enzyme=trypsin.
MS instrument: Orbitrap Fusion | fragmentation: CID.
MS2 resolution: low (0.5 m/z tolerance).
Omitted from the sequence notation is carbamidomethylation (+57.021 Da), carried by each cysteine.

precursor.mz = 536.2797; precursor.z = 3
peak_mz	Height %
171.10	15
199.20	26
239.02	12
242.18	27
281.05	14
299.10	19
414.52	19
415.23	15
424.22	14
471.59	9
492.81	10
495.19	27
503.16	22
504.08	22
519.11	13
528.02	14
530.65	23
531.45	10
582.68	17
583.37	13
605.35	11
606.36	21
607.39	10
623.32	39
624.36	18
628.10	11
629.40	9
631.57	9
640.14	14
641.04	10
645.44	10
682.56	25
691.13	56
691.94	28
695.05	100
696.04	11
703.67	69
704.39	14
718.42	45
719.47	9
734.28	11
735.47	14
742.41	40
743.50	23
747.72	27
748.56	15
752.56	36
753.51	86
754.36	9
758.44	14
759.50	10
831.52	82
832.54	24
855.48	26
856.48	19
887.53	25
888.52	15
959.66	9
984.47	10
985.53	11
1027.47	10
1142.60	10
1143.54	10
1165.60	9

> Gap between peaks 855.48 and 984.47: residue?
Peak-to-peak difference 128.99; matches glutamate (E), residue mass 129.04.

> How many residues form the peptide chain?
A total of 13 residues.

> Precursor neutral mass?
In daltons, 1605.817, from (m/z − 1.00728) × 3.

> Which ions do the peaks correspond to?
424.22 [y3 +YNK] | 495.19 [y4 +A] | 623.32 [y5 +Q] | 752.56 [y6 +E] | 1142.60 [y9 +YNL] | 691.13 [y11++ +TH] | 747.72 [y12++ +I] | 742.41 [b6] | 855.48 [b7 +L] | 984.47 [b8 +E] | 492.81 [b8++] | 605.35 [y5-H2O] | 1165.60 [b10-H2O] | 583.37 [b10-H2O++] | 199.20 [a2] | 624.36 [y5 isotope] | 743.50 [b6 isotope]

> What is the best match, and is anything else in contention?
1. LITHYNLEQAYNK (99%)

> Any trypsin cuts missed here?
It has none.

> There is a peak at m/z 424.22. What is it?
m/z 424.22 represents y3, namely the last 3 residues (YNK), charge 1+.

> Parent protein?
Mediator of RNA polymerase II transcription subunit 19 (MED19, A0JLT2), residues 83 to 95.